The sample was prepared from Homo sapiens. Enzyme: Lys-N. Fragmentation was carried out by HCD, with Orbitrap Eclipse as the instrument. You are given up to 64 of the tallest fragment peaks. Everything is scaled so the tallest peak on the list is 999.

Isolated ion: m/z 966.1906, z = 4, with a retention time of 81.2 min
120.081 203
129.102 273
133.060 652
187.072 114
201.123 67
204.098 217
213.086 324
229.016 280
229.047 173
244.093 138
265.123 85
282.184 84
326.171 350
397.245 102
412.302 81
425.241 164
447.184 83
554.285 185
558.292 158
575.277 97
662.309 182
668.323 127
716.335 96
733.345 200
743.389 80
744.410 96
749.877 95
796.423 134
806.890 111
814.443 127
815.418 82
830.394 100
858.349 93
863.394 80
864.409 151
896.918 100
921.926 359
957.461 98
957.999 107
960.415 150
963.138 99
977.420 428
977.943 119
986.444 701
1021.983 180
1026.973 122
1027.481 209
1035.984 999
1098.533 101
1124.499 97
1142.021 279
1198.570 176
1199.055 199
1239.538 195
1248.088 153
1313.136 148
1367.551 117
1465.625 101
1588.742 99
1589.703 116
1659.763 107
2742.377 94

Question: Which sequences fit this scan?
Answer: KQSVDGKAPLATGEDDDDEVPDLVENFDEASKNEAN
Estimated probability: 99%
Close rivals: none

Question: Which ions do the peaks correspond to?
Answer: b2-H2O^2 at 120.08, y1 at 133.06, y2-NH3 at 187.07, y2 at 204.10, int PD at 213.09, int EN at 244.09, int EVP at 326.17, int VPDL at 425.24, y4 at 447.18, int PDLVE at 554.29, b5 at 558.29, y5 at 575.28, y6 at 662.31, int PDLVEN at 668.32, y7-NH3 at 716.34, y7 at 733.35, b8-H2O at 796.42, b16^2 at 806.89, b8 at 814.44, b17^2 at 864.41, b18^2 at 921.93, y9 at 977.42, b19-NH3^2 at 977.94, b19^2 at 986.44, b20-H2O^2 at 1026.97, b20-NH3^2 at 1027.48, b20^2 at 1035.98, y10 at 1124.50, b22^2 at 1142.02, b23^2 at 1198.57, b24^2 at 1248.09, y12 at 1367.55